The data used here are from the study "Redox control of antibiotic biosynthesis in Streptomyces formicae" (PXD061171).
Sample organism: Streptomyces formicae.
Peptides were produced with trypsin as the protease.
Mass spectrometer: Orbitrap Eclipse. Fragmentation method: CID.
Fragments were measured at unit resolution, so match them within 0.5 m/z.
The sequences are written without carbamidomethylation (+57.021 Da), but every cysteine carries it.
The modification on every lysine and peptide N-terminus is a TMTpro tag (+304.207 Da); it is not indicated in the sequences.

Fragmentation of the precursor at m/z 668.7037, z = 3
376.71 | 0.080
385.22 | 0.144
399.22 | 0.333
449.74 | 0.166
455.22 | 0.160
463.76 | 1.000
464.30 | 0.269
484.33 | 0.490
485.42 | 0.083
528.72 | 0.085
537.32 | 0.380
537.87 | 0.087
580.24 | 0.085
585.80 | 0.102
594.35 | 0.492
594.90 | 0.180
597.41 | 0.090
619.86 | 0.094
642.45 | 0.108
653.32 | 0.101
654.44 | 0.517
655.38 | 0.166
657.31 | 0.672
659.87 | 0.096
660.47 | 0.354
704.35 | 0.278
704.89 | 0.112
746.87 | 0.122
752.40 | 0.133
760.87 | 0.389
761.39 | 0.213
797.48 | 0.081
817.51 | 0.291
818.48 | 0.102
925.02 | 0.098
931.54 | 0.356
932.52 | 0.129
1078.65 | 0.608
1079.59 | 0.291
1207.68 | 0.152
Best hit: ALGNHEFNYGIPVLR (confidence 99%)
Chemical formula: C86[13C]7H143N23[15N]2O24 | Calculated monoisotopic mass: 2003.0913 Da | Precursor mass error: -1.0 ppm | Intensity explained: 70% | Cleavages seen: 8 of 14 | Measured neutral mass: 2003.089 Da | Stretches of unproven order: A1-N4, P12-R15
Fragment matches: y4 at 484.33 | y5 at 597.41 | y6 at 654.44 | y7 at 817.51 | y8 at 931.54 | y9 at 1078.65 | y10 at 1207.68 | b4 at 660.47 | b5 at 797.48 | b5++ at 399.22 | b6++ at 463.76 | b7++ at 537.32 | b8++ at 594.35 | b10++ at 704.35 | b11++ at 760.87 | b4-H2O at 642.45 | b8-NH3++ or b8-H2O++ at 585.80 | y4 isotope at 485.42 | y6 isotope at 655.38 | y7 isotope at 818.48 | y8 isotope at 932.52 | y9 isotope at 1079.59